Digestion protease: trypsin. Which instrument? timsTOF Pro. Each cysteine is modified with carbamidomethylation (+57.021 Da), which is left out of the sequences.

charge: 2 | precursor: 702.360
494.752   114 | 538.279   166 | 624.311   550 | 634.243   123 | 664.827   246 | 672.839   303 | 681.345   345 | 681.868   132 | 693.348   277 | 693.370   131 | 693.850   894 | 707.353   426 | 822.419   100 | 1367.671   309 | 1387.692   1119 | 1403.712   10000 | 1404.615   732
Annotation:
- 624.311: y10++
- 693.370: b6
- 822.419: b7 +E
- 693.348: parent-H2O++
- 693.850: parent-NH3++
- 1403.712: parent
First choice: RPEGRPEFPYR (probable)
Elemental formula: C63H94N20O17
Calculated mass: 1402.7106 Da
Share of listed intensity explained: 75%
Cleavages seen: 3 of 10
Precursor neutral mass: 1402.705 Da